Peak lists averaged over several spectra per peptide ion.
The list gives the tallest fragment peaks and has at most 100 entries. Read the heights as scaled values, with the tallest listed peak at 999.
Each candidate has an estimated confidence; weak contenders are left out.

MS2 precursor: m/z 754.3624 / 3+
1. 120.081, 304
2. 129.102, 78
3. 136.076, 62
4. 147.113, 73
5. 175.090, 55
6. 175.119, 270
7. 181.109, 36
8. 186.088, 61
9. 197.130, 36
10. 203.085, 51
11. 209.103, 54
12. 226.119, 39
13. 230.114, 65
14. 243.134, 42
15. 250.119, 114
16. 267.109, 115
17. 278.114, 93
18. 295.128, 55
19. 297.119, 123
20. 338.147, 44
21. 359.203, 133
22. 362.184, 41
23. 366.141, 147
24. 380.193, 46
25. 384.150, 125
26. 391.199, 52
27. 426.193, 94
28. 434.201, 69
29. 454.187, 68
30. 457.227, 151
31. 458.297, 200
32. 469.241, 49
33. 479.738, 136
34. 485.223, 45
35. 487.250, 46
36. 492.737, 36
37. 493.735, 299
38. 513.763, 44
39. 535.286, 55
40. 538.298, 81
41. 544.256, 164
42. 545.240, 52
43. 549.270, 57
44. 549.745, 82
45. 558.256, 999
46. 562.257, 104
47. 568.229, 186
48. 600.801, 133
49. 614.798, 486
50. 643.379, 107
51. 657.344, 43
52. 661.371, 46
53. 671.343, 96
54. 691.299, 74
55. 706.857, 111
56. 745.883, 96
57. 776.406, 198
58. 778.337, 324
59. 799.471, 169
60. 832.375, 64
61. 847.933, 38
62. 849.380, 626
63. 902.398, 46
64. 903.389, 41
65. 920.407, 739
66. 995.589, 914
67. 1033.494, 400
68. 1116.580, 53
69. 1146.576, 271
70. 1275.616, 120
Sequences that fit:
* MANHNPLAHELIAASEQSGDR | 99%
Molecular formula: C93H149N31O33S; Monoisotopic mass: 2260.0655 Da; Matched intensity: 51%; Bonds covered: 12 of 20; Species: Escherichia coli; Order not shown by the fragments: M1-A2, N3-H4, P6-H9, A14-S15, S18-D20
Fragment annotation:
175.09 a2
175.12 y1
181.11 internal AH-28
186.09 internal AN
203.09 b2
209.10 internal AH
230.11 internal AAS
243.13 internal EL
267.11 internal HE
338.15 internal AHE
362.18 internal HEL-18
380.19 internal HEL
426.19 a4
434.20 y4
454.19 b4
485.22 b9-17^2
493.74 b9^2
549.75 b10-17^2
558.26 b10^2
562.26 y5
568.23 b5
614.80 b11^2
661.37 internal PLAHEL
671.34 b12^2
691.30 y6
706.86 b13^2
832.38 b8-17
902.40 y9-18
903.39 y9-17
920.41 y9
1033.49 y10
1146.58 y11
1275.62 y12

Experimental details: The origin of the sample is Escherichia coli. Tandem mass spectra were obtained by HCD.